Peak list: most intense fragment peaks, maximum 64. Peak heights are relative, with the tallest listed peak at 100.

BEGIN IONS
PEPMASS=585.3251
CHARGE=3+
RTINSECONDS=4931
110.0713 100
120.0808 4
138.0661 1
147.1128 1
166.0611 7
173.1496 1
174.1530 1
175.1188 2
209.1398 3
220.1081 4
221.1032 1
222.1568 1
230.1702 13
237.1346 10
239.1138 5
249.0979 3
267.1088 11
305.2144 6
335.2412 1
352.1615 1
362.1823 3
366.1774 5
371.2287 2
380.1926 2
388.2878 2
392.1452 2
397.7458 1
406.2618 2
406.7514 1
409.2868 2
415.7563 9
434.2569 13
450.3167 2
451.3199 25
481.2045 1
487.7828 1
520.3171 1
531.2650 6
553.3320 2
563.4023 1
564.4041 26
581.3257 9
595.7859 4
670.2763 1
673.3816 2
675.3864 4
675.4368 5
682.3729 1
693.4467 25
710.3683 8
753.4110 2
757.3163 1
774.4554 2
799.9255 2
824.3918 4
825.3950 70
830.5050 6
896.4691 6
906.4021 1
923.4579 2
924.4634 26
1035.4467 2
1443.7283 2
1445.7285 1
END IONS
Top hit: [TMTpro]-EFEDVHELK[TMTpro]
Confidence in the match: secure
Modified residues: a TMTpro tag on the N-terminus and a TMTpro tag on K9
Elemental formula: C67[13C]14H126N14[15N]4O24
Theoretical neutral mass: 1752.9543 Da
Mass error: -0.5 ppm
Matched intensity: 85%
Bonds covered: 8 of 8
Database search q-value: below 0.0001
Residues the ladder does not order: none
Annotation: immonium H (110.0713), immonium F (120.0808), VH-CO internal (209.1398), VH internal (237.1346), HE-CO internal (239.1138), HE-H2O internal (249.0979), HE internal (267.1088), whole tag (305.2144), DVH internal (352.1615), HEL-H2O internal (362.1823), VHE internal (366.1774), HEL internal (380.1926), FED internal (392.1452), a1 (406.2618), y4-H2O 2+ (406.7514), y4 2+ (415.7563), b1 (434.2569), y1 (451.3199), EDVH internal (481.2045), b6 2+ (531.2650), a2 (553.3320), y2 (564.4041), b2 (581.3257), b7 2+ (595.7859), y3-H2O (675.4368), a3 (682.3729), y3 (693.4467), b3 (710.3683), b4 (825.3950), y4 (830.5050), a5 (896.4691), b5 (924.4634)

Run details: Species of origin: Homo sapiens. Enzyme: trypsin. Which instrument and fragmentation? Orbitrap Exploris 480 and HCD.